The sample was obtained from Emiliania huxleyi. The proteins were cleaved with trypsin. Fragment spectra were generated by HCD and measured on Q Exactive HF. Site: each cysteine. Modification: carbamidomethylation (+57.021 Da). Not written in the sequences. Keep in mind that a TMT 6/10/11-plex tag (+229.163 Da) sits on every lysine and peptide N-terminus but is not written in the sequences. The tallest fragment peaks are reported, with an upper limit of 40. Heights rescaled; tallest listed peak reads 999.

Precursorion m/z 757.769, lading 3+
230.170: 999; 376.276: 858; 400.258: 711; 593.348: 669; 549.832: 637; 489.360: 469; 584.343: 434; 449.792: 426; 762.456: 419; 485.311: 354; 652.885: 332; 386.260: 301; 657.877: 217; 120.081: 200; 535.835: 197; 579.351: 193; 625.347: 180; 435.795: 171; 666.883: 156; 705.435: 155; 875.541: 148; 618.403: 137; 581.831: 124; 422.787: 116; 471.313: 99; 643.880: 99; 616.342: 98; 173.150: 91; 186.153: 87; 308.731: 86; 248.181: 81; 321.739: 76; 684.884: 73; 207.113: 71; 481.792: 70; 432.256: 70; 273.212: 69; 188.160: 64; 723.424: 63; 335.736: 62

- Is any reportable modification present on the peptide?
  Yes, it bears oxidation on M1.

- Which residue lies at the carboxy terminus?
  Lysine, symbol K.

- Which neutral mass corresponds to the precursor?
  M = (m/z − 1.00728) × 3 = 2270.285 Da.

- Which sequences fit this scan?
  M(+15.99)KEVAESFLGSEIK (99%)

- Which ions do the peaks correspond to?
  - immonium F, 120.081
- intact tag, 230.170
- y1, 376.276
- b3²⁺, 432.256
- b4²⁺, 481.792
- y2, 489.360
- b6²⁺, 581.831
- b7-H2O²⁺, 616.342
- y3, 618.403
- b7²⁺, 625.347
- y4, 705.435
- y5, 762.456
- y6, 875.541

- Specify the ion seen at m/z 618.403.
  m/z 618.403 is due to y3, that is, the last 3 residues (EIK), charge 1+.

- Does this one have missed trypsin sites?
  Cleavage did not occur after K2; the total is 1.